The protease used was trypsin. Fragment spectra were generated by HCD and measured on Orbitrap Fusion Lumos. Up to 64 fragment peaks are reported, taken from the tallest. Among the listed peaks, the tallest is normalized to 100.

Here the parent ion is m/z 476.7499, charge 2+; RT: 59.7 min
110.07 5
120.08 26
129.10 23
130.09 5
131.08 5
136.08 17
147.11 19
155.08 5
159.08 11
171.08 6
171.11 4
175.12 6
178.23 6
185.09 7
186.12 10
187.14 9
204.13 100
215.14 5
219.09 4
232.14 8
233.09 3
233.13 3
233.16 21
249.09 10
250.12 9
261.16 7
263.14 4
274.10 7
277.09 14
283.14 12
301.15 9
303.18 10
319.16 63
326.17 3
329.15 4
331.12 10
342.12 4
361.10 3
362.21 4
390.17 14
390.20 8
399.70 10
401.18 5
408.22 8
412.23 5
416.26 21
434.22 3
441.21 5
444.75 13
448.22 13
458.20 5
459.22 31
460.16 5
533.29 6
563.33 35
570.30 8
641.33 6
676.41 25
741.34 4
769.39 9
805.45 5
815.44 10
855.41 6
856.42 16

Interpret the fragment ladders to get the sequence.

A neutral mass of 951.485 Da follows from the precursor at m/z 476.7499 with charge 2+.

Reading from the C-terminal end, the y series starts at water plus a proton (19.018):
y1 175.12: +156.10 = R
y2 232.14: +57.02 = G
y3 303.18: +71.04 = A
y4 416.26: +113.08 = L/I
y5 563.33: +147.07 = F
y6 676.41: +113.08 = L/I
y7 805.45: +129.04 = E
Remaining mass between the last y ion and MH+: 147.04 = M(+15.99)

b series, reading in from the N-terminus, initial value a proton (1.007):
b2 277.09: +276.08 = tentatively E + M(+15.99), order unknown
b3 390.17: +113.08 = L/I

Match: M[Oxidation]ELFLAGR, calculated mass 951.485 Da. The steps do not tell L from I, so the letters chosen there are not shown by the ladders.

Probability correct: 0.99
Annotation:
120.08: imm. F
175.12: y1
232.14: y2
249.09: a2
277.09: b2
303.18: y3
326.17: b3-CH4SO
390.17: b3
416.26: y4
444.75: parent-CH4SO++
563.33: y5
676.41: y6
805.45: y7